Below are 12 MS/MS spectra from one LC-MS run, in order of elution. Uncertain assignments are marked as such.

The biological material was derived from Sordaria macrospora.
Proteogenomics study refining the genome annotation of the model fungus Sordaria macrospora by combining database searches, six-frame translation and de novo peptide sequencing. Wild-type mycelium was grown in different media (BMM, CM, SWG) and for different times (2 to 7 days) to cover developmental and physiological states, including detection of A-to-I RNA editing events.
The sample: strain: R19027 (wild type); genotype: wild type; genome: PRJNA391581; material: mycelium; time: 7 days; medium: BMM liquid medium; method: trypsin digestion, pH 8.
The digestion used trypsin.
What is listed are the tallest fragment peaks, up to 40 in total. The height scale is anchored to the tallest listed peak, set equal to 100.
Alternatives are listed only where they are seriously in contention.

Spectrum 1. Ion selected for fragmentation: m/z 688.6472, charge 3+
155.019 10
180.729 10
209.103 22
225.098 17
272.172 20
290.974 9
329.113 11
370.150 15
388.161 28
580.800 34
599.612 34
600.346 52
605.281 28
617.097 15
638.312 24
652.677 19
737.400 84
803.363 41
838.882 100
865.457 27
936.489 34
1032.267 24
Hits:
* YSHANTDN[Deamidated]SHAQHSQIPR (confidence 95%)
Molecular formula: C85H126N30O31
Error: -0.4 ppm
Source protein: D-lactate dehydrogenase (SMACR_01464, A0A8S8ZUD3)
Peak annotations:
| m/z | ion |
|---|---|
| 838.88 | y15²⁺ |
| 737.40 | y6 |
| 600.35 | y5 |
| 803.36 | y14²⁺ |
| 580.80 | y10²⁺ |
| 936.49 | y8 |
| 605.28 | y16³⁺ |
| 388.16 | b3 |
| 865.46 | y7 |
| 638.31 | y11²⁺ |
| 209.10 | internal HA |
| 272.17 | y2 |
| 225.10 | internal SH |
| 370.15 | b3-H2O |

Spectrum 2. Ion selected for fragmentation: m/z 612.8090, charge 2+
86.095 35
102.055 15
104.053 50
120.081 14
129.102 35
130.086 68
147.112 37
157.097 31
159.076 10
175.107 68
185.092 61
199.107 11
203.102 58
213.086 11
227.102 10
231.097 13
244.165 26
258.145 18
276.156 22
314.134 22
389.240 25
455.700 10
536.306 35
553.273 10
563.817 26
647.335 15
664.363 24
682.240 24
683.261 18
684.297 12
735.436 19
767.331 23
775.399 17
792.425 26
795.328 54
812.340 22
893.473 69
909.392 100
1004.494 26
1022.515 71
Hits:
* TTETQQFLEK (confidence 99%)
Molecular formula: C53H85N13O20
Error: +0.1 ppm
Source protein: Dynein light intermediate chain (SMACR_06004, A0A8S8ZEQ0)
Peak annotations:
| m/z | ion |
|---|---|
| 1022.52 | y8 |
| 893.47 | y7 |
| 175.11 | a2 |
| 130.09 | y1-NH3 |
| 185.09 | b2-H2O |
| 203.10 | b2 |
| 147.11 | y1 |
| 536.31 | y4 |
| 129.10 | y1-H2O |
| 86.10 | imm L/I |
| 792.43 | y6 |
| 1004.49 | y8-H2O |
| 389.24 | y3 |
| 664.36 | y5 |
| 314.13 | b3-H2O |
| 276.16 | y2 |
| 258.15 | y2-H2O |
| 775.40 | y6-NH3 |
| 102.06 | imm E |
| 647.34 | y5-NH3 |
| 120.08 | imm F |
| 231.10 | internal TE |
| 213.09 | internal TE-H2O |
| 553.27 | y9-H2O²⁺ |

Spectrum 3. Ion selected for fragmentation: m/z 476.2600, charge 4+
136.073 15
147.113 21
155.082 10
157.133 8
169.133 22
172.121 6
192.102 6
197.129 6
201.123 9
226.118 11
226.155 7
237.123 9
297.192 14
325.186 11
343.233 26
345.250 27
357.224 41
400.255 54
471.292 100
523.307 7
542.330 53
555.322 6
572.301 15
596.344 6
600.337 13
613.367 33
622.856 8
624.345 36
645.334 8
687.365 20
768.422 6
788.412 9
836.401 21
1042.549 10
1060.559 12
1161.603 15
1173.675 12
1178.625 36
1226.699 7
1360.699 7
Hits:
* TVRPTS[Phospho]PKLTQAAAGPVK (confidence 95%)
Molecular formula: C80H141N24O27P
Error: -1.4 ppm
Source protein: Uncharacterized protein (SMACR_05340, A0A8S8ZSR6)
Peak annotations:
| m/z | ion |
|---|---|
| 471.29 | y5 |
| 400.26 | y4 |
| 542.33 | y6 |
| 357.22 | b3 |
| 624.35 | b6-H3PO4 |
| 613.37 | y7 |
| 343.23 | y3 |
| 169.13 | internal PV-CO |
| 147.11 | y1 |
| 572.30 | b10-H2O²⁺ |
| 1161.60 | b10 |
| 1060.56 | b9 |
| 226.12 | internal AGP |
| 325.19 | internal AGPV |
| 155.08 | internal GP |
| 1042.55 | b9-H2O |
| 201.12 | b2 |
| 645.33 | b11²⁺ |
| 1360.70 | b12 |
| 226.16 | internal PK |
| 197.13 | internal PV |
| 555.32 | b5 |
| 596.34 | y7-NH3 |
| 172.12 | y3²⁺ |

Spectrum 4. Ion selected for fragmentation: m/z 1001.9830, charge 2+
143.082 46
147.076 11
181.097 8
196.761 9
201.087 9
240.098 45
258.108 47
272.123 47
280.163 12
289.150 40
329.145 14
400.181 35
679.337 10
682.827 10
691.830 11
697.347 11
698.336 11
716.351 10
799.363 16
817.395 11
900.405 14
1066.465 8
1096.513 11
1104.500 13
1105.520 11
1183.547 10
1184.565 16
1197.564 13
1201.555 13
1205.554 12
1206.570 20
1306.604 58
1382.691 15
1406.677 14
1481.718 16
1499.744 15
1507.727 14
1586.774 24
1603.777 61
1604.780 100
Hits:
* AAEQPTVTTGTETHATTTVS (confidence 90%)
Molecular formula: C82H135N23O35
Error: +1.2 ppm
Source protein: Uncharacterized protein (SMACR_06292, A0A8S8ZWH9)
Peak annotations:
| m/z | ion |
|---|---|
| 1604.78 | y16 iso1 |
| 1603.78 | y16 |
| 1306.60 | y13 |
| 272.12 | b3 |
| 143.08 | b2 |
| 400.18 | b4 |
| 329.15 | internal AEQ |
| 1104.50 | y11 |
| 1205.55 | y12 |
| 697.35 | b7 |
| 817.40 | y8 |
| 698.34 | y7-H2O |
| 679.34 | b7-H2O |
| 716.35 | y7 |

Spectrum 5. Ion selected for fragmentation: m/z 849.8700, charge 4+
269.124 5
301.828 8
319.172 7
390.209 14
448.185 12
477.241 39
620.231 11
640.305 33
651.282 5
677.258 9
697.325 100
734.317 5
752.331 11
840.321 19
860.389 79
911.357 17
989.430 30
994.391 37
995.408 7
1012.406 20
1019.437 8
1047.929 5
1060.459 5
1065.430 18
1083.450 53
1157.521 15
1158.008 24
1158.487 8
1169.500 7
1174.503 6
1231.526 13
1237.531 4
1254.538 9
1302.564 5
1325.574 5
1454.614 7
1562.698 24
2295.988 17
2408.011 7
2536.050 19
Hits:
* KGM[Oxidation]N[Deamidated]GNGYATAPGNSTGHTPYAGGGAEYGYSASGR picked at isotope +1 (confidence 80%)
* KGM[Oxidation]NGN[Deamidated]GYATAPGNSTGHTPYAGGGAEYGYSASGR picked at isotope +1 (confidence 10%)
Source protein: Uncharacterized protein (SMACR_08074, A0A8S8ZPF5)
Peak annotations, assuming the first:
| m/z | ion |
|---|---|
| 697.33 | y7 |
| 860.39 | y8 |
| 477.24 | y5 |
| 994.39 | b10-NH3 |
| 640.31 | y6 |
| 989.43 | y9 |
| 1562.70 | y16 |
| 2536.05 | b27 |
| 1065.43 | b11-NH3 |
| 2295.99 | y24-H2O |
| 1157.52 | y24²⁺ |
| 390.21 | y4 |
| 1231.53 | y13 |
| 448.19 | b4 |
| 319.17 | y3 |
| 1174.50 | y12 |
| 1060.46 | y10 |
| 269.12 | internal PGN |
| 1302.56 | y14 |

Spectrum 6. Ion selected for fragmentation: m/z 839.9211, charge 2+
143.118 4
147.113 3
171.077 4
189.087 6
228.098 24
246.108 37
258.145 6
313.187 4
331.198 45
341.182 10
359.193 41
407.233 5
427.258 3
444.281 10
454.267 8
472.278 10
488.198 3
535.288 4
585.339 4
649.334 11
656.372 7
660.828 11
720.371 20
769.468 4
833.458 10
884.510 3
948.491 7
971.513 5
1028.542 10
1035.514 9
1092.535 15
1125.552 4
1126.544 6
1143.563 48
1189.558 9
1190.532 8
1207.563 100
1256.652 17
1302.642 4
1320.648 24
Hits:
* TSGLIN[Deamidated]GSDIANQM[Oxidation]IK (confidence 99%)
Molecular formula: C69H119N19O27S
Error: +2.0 ppm
Source protein: ribose-phosphate diphosphokinase (SMACR_02469, A0A8S8ZNB0)
Peak annotations:
| m/z | ion |
|---|---|
| 1207.56 | y11 |
| 1143.56 | y11-CH4SO |
| 331.20 | a4 |
| 359.19 | b4 |
| 246.11 | b3 |
| 228.10 | b3-H2O |
| 1320.65 | y12 |
| 720.37 | y6 |
| 1256.65 | y12-CH4SO |
| 1092.54 | y10 |
| 660.83 | y12²⁺ |
| 649.33 | y5 |
| 833.46 | y7 |
| 444.28 | a5 |
| 1028.54 | y10-CH4SO |
| 341.18 | b4-H2O |
| 472.28 | b5 |
| 1035.51 | y9 |
| 1189.56 | y11-H2O |
| 454.27 | b5-H2O |
| 1190.53 | y11-NH3 |
| 948.49 | y8 |
| 656.37 | y6-CH4SO |
| 189.09 | b2 |
| 258.15 | internal SGL |
| 1126.54 | b12-H2O |
| 407.23 | y3 |
| 971.51 | y9-CH4SO |
| 171.08 | b2-H2O |
| 535.29 | y4 |
| 1302.64 | y12-H2O |
| 585.34 | y5-CH4SO |
| 147.11 | y1 |

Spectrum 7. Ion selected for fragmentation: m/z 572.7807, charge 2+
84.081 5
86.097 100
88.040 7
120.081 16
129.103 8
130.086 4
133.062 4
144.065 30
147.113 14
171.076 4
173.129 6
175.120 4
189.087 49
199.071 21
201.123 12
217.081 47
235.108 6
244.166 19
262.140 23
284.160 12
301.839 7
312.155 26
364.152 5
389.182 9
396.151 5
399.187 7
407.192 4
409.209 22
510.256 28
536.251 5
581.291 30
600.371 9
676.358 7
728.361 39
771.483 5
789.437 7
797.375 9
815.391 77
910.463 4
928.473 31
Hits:
* DTLSFATFN[Deamidated]K (confidence 99%)
Molecular formula: C52H77N11O18
Error: +1.8 ppm
Source protein: Uncharacterized protein (SMACR_01351, A0A8S8ZR45)
Peak annotations:
| m/z | ion |
|---|---|
| 86.10 | imm L/I |
| 815.39 | y7 |
| 189.09 | a2 |
| 217.08 | b2 |
| 728.36 | y6 |
| 928.47 | y8 |
| 581.29 | y5 |
| 510.26 | y4 |
| 312.16 | b3-H2O |
| 262.14 | y2 |
| 409.21 | y3 |
| 199.07 | b2-H2O |
| 120.08 | imm F |
| 147.11 | y1 |
| 201.12 | internal LS |
| 797.38 | y7-H2O |
| 129.10 | y1-H2O |
| 399.19 | b4-H2O |
| 88.04 | a1 |
| 235.11 | internal SF |
| 173.13 | internal LS-CO |
| 364.15 | internal TFN[Deamidated] |
| 84.08 | imm K-NH3 |
| 130.09 | y1-NH3 |
| 910.46 | y8-H2O |
| 407.19 | internal SFAT |

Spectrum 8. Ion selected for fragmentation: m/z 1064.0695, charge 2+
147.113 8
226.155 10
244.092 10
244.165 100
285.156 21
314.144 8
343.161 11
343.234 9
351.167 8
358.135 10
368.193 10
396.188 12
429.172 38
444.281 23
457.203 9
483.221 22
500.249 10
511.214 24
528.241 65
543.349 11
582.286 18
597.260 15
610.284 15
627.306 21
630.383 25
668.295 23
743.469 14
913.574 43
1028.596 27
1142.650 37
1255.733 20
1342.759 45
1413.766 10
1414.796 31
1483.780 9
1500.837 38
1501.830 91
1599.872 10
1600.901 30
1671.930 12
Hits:
* VDQNAVSASLNN[Deamidated]GILSVTVPK (confidence 99%)
Molecular formula: C91H155N25O33
Error: +1.2 ppm
Source protein: SHSP domain-containing protein (SMACR_04230, A0A8S8ZTD5)
Peak annotations:
| m/z | ion |
|---|---|
| 244.17 | y2 |
| 528.24 | b5 |
| 1342.76 | y13 |
| 913.57 | y9 |
| 1500.84 | y15 |
| 429.17 | internal DQNA |
| 1142.65 | y11 |
| 1028.60 | y10 |
| 630.38 | y6 |
| 511.21 | b5-NH3 |
| 444.28 | y4 |
| 285.16 | internal NAV |
| 627.31 | b6 |
| 1255.73 | y12 |
| 610.28 | b6-NH3 |
| 743.47 | y7 |
| 343.16 | b3 |
| 543.35 | y5 |
| 500.25 | a5 |
| 226.16 | y2-H2O |
| 358.14 | internal DQN |
| 244.09 | internal DQ |
| 457.20 | b4 |
| 343.23 | y3 |
| 314.14 | internal QNA |
| 147.11 | y1 |

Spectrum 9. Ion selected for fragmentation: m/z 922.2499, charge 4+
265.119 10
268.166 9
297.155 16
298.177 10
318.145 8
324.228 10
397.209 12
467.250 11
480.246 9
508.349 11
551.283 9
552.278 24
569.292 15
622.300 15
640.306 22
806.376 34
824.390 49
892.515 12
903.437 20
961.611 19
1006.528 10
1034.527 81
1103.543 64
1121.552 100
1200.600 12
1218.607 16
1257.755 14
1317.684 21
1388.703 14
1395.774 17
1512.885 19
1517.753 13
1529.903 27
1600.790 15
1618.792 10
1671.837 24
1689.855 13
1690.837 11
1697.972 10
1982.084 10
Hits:
* ATAAHTSPSPISPVAETAPIILAKPVEPAQSSVYTAL (confidence 90%)
Molecular formula: C166H269N41O53
Error: +2.5 ppm
Source protein: glucosamine-6-phosphate deaminase (SMACR_03835, A0A8S8ZHP8)
Peak annotations:
| m/z | ion |
|---|---|
| 1121.55 | b12 |
| 1034.53 | b11 |
| 1103.54 | b12-H2O |
| 824.39 | b9 |
| 806.38 | b9-H2O |
| 552.28 | b12-H2O²⁺ |
| 1671.84 | b18-H2O |
| 640.31 | b7 |
| 1317.68 | b14 |
| 903.44 | b10-H2O |
| 1218.61 | b13 |
| 297.16 | b4-H2O |
| 622.30 | b7-H2O |
| 1600.79 | b17-H2O |
| 569.29 | internal PVAETA |
| 1388.70 | b15 |
| 1517.75 | b16 |
| 1689.86 | b18 |
| 397.21 | internal PVAE |
| 1200.60 | b13-H2O |
| 508.35 | internal PIILA |
| 467.25 | y4 |
| 298.18 | internal SPI |
| 1006.53 | a11 |
| 324.23 | internal PII |
| 1618.79 | b17 |
| 265.12 | internal YT |
| 268.17 | internal PVA |

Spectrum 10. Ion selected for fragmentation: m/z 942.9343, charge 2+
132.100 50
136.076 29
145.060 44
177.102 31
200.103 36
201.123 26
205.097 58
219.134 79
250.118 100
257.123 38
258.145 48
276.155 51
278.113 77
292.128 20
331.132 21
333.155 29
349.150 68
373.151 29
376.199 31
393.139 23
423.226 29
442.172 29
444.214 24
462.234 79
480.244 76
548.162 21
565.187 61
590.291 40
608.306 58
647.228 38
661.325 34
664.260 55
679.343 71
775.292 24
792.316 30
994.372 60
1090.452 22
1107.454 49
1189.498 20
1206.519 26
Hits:
* NYDGDVQSDIVAQGFGSL (confidence 99%)
Molecular formula: C81H121N21O31
Error: +0.2 ppm
Source protein: Isocitrate dehydrogenase [NADP] (SMACR_06282, A0A8S8ZWI8)
Peak annotations:
| m/z | ion |
|---|---|
| 250.12 | a2 |
| 462.23 | y5-H2O |
| 219.13 | y2 |
| 278.11 | b2 |
| 480.24 | y5 |
| 679.34 | y7 |
| 349.15 | internal GFGS |
| 565.19 | b5 |
| 994.37 | b9 |
| 608.31 | y6 |
| 205.10 | internal GF |
| 664.26 | b6 |
| 276.16 | y3 |
| 132.10 | y1 |
| 1107.45 | b10 |
| 258.15 | y3-H2O |
| 145.06 | internal GS |
| 590.29 | y6-H2O |
| 257.12 | internal AQG |
| 647.23 | b6-NH3 |
| 200.10 | internal AQ |
| 661.33 | y7-H2O |
| 177.10 | internal GF-CO |
| 792.32 | b7 |
| 333.16 | internal QGF |
| 136.08 | imm Y |
| 423.23 | y4 |
| 1206.52 | b11 |
| 201.12 | y2-H2O |
| 775.29 | b7-NH3 |
| 393.14 | b3 |
| 548.16 | b5-NH3 |
| 1189.50 | b11-NH3 |
| 292.13 | internal FGS |

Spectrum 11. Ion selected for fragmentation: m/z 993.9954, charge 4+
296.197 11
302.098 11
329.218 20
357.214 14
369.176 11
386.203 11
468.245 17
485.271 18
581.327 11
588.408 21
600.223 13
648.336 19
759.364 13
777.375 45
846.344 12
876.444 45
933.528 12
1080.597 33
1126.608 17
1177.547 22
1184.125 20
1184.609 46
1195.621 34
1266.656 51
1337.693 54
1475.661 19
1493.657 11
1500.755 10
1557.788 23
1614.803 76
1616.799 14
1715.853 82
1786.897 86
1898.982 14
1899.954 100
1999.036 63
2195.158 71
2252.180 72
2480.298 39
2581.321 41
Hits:
* VTGVQYEVN[Deamidated]GESQTLDGPVVLATGGYAADFTEDSLLKK (confidence 90%)
Molecular formula: C175H274N42O63
Error: -0.1 ppm
Source protein: fumarate reductase (NADH) (SMACR_05782, A0A8S8ZKZ3)
Peak annotations:
| m/z | ion |
|---|---|
| 1899.95 | y18 |
| 1786.90 | y17 |
| 1715.85 | y16 |
| 1614.80 | y15 |
| 2252.18 | y22 |
| 2195.16 | y21 |
| 1999.04 | y19 |
| 1337.69 | y12 |
| 1266.66 | y11 |
| 876.44 | b8 |
| 777.38 | b7 |
| 2581.32 | y25 |
| 2480.30 | y24 |
| 1195.62 | y10 |
| 1080.60 | y9 |
| 1557.79 | y14 |
| 1177.55 | b11 |
| 588.41 | y5 |
| 1184.13 | y23²⁺ |
| 329.22 | a4 |
| 648.34 | b6 |
| 1475.66 | b14-H2O |
| 485.27 | b5 |
| 468.25 | b5-NH3 |
| 1126.61 | y22²⁺ |
| 357.21 | b4 |
| 759.36 | b7-H2O |
| 933.53 | y8 |
| 369.18 | internal DGPV |
| 302.10 | internal N[Deamidated]GE |
| 386.20 | internal TGVQ |
| 1493.66 | b14 |
| 296.20 | internal PVV |
| 1500.76 | y13 |

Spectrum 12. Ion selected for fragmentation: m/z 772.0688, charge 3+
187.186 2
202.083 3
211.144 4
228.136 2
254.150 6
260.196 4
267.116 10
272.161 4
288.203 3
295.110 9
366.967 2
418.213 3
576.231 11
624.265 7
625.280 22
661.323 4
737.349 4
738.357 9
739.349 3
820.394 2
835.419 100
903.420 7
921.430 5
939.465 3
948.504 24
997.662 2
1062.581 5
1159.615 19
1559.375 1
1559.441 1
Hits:
* M[Oxidation]FTEVLTTISNIIPLSM[Dioxidation]DLK (confidence 40%)
Peak annotations:
| m/z | ion |
|---|---|
| 835.42 | y7 |
| 948.50 | y8 |
| 625.28 | y5 |
| 576.23 | internal PLSM[Dioxidation]D |
| 267.12 | a2 |
| 295.11 | b2 |
| 738.36 | y6 |
| 624.27 | b5 |
| 921.43 | b8-H2O |
| 737.35 | b6 |
| 260.20 | y2 |
| 211.14 | internal IP |
| 202.08 | internal SN |
| 418.21 | y7²⁺ |
| 820.39 | b7-H2O |